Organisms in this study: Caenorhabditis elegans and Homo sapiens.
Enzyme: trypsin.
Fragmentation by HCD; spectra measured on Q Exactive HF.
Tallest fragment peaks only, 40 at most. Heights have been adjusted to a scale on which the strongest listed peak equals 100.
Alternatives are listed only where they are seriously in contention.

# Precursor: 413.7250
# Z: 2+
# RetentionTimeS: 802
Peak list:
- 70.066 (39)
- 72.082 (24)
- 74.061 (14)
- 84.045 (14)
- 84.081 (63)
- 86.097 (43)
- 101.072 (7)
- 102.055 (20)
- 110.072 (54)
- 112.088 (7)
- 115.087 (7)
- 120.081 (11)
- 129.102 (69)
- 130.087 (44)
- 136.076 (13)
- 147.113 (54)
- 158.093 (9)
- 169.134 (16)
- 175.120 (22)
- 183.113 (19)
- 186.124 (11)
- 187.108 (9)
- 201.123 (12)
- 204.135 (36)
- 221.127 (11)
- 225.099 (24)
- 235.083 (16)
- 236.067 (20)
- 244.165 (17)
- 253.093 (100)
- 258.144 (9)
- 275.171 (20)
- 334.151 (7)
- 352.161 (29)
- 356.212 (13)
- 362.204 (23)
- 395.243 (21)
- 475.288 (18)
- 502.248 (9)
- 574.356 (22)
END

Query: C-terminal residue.
Residue: lysine (K).

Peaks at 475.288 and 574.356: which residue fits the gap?
The peaks are 99.068 apart, matching valine (V) with residue mass 99.068.

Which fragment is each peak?
y1 147.113
y2 204.135
y3 275.171
y4 362.204
y5 475.288
y6 574.356
y7++ 356.212
b2 253.093
b3 352.161
y1-H2O 129.102
y1-NH3 130.087
y2-H2O 186.124
y2-NH3 187.108
y3-NH3 258.144
b2-H2O 235.083
b3-H2O 334.151
a2 225.099
internal LS-H2O 183.113
internal LS 201.123
Imm-V 72.082
Imm-K-NH3 84.081
Imm-L/I 86.097
Imm-H 110.072

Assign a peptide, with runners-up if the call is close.
DHVLSAGK
Assignment confidence: firm

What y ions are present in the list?
y1, y2, y3, y4, y5, y6 and y7.

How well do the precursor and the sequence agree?
Error in ppm: +1.2 (calculated m/z 413.7245).